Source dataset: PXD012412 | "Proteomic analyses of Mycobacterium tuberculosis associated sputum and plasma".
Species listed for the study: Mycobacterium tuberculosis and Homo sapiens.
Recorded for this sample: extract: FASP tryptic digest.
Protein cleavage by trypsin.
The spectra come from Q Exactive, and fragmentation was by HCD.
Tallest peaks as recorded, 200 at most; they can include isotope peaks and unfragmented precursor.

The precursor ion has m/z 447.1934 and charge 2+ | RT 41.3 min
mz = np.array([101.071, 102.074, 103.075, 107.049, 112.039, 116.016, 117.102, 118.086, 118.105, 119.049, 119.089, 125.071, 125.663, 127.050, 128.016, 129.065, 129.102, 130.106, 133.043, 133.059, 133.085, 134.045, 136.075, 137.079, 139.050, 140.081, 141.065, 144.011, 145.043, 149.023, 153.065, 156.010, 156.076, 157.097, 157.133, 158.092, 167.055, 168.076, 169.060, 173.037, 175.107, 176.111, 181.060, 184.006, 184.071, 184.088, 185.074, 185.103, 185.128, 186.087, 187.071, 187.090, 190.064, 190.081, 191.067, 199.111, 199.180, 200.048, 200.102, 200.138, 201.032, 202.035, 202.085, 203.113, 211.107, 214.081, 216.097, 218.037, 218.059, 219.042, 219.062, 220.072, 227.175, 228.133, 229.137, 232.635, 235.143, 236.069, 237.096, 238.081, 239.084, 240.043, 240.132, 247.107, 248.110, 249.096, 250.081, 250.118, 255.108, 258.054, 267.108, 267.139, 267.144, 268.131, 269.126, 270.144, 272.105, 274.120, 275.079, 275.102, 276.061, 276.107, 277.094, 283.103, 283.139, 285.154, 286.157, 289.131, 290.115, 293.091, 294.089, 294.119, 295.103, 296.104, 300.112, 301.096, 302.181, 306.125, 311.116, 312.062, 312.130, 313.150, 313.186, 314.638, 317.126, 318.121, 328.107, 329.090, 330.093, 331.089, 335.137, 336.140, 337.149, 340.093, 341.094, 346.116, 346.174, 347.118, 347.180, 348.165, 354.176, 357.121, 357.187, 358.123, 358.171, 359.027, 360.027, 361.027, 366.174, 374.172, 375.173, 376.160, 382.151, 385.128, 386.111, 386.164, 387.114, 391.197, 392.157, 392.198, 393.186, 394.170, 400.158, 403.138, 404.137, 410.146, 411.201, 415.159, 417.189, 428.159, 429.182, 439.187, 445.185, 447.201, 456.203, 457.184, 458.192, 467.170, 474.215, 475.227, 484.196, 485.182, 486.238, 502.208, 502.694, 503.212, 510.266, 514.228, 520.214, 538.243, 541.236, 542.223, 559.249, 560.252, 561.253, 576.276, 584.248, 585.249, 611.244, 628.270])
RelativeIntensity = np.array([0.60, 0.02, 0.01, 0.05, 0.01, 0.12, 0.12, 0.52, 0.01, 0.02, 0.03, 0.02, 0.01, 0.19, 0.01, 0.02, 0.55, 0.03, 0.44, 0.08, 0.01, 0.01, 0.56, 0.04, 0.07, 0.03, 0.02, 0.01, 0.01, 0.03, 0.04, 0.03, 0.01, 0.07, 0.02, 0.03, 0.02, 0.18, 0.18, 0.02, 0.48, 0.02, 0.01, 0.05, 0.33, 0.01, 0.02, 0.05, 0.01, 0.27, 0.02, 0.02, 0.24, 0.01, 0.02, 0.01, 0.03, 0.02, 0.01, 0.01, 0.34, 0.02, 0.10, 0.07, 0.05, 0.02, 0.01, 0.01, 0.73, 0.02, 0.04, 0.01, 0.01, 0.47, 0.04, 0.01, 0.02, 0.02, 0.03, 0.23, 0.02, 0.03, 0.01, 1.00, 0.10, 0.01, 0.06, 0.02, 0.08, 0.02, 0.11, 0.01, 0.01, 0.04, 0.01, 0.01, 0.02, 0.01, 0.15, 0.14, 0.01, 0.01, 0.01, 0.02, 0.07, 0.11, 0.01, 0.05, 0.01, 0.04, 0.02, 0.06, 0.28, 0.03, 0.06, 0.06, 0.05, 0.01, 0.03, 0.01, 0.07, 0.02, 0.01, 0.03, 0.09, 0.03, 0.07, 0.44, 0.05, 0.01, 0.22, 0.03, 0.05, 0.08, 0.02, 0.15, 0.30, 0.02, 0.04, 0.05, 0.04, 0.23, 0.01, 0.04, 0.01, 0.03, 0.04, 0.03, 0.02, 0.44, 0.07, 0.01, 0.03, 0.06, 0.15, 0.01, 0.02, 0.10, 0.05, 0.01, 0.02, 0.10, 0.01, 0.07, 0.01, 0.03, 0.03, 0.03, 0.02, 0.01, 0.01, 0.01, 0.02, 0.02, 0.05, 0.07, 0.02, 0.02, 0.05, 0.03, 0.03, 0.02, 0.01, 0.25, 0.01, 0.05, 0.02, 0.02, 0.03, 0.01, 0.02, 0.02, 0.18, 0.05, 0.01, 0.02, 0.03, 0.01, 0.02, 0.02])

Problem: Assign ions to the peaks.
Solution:
m/z 247.107: a2+
m/z 101.071: imm Q
m/z 136.075: imm Y
m/z 118.086: y1+
m/z 175.107: y2+
m/z 133.043: imm C(cam)
m/z 374.172: b3+
m/z 346.174: a3+
m/z 335.137: y3+
m/z 559.249: b5+
m/z 275.079: internal GC(+57.02)G
m/z 346.116: internal QGC(+57.02)
m/z 275.102: b2+
m/z 285.154: internal VQG
m/z 391.197: internal YVQ
m/z 248.110: a2+ 13C
m/z 317.126: y3-H2O+
m/z 403.138: internal QGC(+57.02)G
m/z 157.097: y2-H2O+
m/z 375.173: b3+ 13C
m/z 560.252: b5+ 13C
m/z 392.157: y4+
m/z 137.079: imm Y 13C
m/z 347.180: a3+ 13C
m/z 520.214: y5+
m/z 336.140: y3+ 13C
m/z 119.089: y1+ 13C
m/z 176.111: y2+ 13C
m/z 542.223: b5-NH3+
m/z 102.074: imm Q 13C
m/z 347.118: internal QGC(+57.02) 13C
m/z 541.236: b5-H2O+
m/z 445.185: internal VQGC(+57.02)
m/z 112.039: b1+
m/z 276.107: b2+ 13C
m/z 392.198: internal YVQ 13C
m/z 134.045: imm C(cam) 13C
m/z 286.157: internal VQG 13C
m/z 561.253: b5+ 13C2

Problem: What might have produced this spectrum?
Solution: (-17.03)-QYVQGC(+57.02)GV
Certainty: confident, 99%

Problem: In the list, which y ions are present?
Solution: y1, y2, y3, y4 and y5.

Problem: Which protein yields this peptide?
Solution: Lysozyme C (LYZ, P61626, Homo sapiens), residues 141 to 148.

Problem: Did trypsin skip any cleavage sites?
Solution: Zero.

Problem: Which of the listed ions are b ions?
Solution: b1, b2, b3 and b5.